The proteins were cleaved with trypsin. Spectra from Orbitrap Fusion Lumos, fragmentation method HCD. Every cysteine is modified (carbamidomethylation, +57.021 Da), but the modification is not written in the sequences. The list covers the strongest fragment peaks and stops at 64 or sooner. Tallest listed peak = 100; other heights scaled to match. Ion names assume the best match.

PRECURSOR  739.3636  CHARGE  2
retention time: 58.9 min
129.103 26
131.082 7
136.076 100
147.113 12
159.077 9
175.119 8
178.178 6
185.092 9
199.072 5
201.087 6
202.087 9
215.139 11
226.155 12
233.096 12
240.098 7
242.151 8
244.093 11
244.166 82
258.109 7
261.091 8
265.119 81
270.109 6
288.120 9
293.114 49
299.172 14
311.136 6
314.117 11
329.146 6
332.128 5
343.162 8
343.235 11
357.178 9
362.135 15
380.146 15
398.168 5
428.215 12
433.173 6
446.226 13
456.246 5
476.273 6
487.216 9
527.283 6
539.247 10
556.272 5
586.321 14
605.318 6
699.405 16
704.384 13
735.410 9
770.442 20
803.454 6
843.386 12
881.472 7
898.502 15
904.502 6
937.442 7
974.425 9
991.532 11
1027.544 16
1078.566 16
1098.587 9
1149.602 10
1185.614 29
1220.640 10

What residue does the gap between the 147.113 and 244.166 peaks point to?
Subtraction gives 97.053, which matches the residue mass of proline (P) (97.053).

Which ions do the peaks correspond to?
y1 +K at 147.113 | y2 +P at 244.166 | y3 +V at 343.235 | y5 +NE at 586.321 | y6 +L at 699.405 | y7 +A at 770.442 | y8 +Q at 898.502 | y9 +E at 1027.544 | y10 +A at 1098.587 | y11 +S at 1185.614 | b2 +YE at 293.114 | b3 +S at 380.146 | y1-H2O at 129.103 | y2-H2O at 226.155 | y8-NH3 at 881.472 | b3-H2O at 362.135 | b4-H2O at 433.173 | a2 at 265.119 | internal SA-CO at 131.082 | internal SA at 159.077 | internal AE at 201.087 | internal EQ-H2O at 240.098 | internal NE at 244.093 | internal EQ at 258.109 | internal ESA-H2O at 270.109 | internal ESA at 288.120 | internal ALN at 299.172 | internal AEQ-H2O at 311.136 | internal AEQ at 329.146 | internal NEV at 343.162 | internal LNE at 357.178 | internal ALNE at 428.215 | internal LNEV at 456.246 | immonium Y at 136.076

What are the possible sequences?
#1 YESAEQALNEVPK (confidence 0.99)

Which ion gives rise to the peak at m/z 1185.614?
The ion y11 gives the peak at m/z 1185.614; it corresponds to the last 11 residues (SAEQALNEVPK), charge 1+.